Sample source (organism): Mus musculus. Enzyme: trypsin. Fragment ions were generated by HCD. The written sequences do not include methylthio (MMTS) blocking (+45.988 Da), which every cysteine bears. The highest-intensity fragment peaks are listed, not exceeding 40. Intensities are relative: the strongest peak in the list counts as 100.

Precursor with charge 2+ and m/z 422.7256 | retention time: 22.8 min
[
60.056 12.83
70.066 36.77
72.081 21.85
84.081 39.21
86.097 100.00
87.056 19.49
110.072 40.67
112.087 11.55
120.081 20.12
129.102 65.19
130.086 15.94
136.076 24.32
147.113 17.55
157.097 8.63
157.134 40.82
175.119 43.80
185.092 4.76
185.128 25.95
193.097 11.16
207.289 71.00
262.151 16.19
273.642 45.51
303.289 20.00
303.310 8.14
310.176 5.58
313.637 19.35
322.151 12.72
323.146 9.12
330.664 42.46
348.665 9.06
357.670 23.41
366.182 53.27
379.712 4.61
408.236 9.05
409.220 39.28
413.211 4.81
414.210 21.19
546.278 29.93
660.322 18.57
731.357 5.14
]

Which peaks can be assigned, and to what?
175.119: y1
262.151: y2
409.220: y3
546.278: y4
273.642: y4^2
660.322: y5
330.664: y5^2
731.357: y6
366.182: y6^2
185.128: b2
322.151: y5-NH3^2
357.670: y6-NH3^2
157.134: a2
414.210: prec-NH3^2
323.146: internal-ANH
86.097: immonium L/I
87.056: immonium N
110.072: immonium H
112.087: immonium R-NH3
120.081: immonium F

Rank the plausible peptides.
LANHFSR
Conf.: firm, 99%
Alternatives: none

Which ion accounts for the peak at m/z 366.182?
Assignment for m/z 366.182: y6^2, i.e. the last 6 residues (ANHFSR), charge 2+.

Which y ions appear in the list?
y1, y2, y3, y4, y5 and y6.